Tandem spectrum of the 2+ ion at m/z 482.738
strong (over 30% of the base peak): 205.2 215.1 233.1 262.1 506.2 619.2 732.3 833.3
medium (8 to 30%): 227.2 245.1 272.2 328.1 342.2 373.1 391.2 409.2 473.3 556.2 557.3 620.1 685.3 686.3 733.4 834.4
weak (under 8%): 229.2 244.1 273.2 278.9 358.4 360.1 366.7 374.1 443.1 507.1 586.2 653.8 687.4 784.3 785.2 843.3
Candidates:
1. MTLLDEDK, almost certain
Molecular formula: C40H69N9O16S; Bond coverage: 6 of 7; Protein: Plipastatin synthase subunit C (ppsC, P39847); Precursor neutral mass: 963.461 Da
Identified fragments: [(205.2, "a2"), (215.1, "b2-H2O"), (233.1, "b2"), (244.1, "y2-H2O"), (245.1, "y2-NH3"), (262.1, "y2"), (328.1, "b3-H2O"), (366.7, "y6(2+)"), (373.1, "y3-H2O"), (391.2, "y3"), (506.2, "y4"), (507.1, "y4 iso1"), (556.2, "b5-H2O"), (619.2, "y5"), (620.1, "y5 iso1"), (685.3, "b6-H2O"), (732.3, "y6"), (733.4, "y6 iso1"), (833.3, "y7"), (834.4, "y7 iso1")]

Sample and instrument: Taxon: Bacillus subtilis subsp. subtilis NCIB 3610 = ATCC 6051 = DSM 10. Conditions of this sample: strain: NCIB 3610; material: pellicle biofilm cells; time: 28 h. Digest: trypsin. Peptides were fragmented with HCD. Low-resolution MS/MS; allow 0.5 m/z on fragment masses.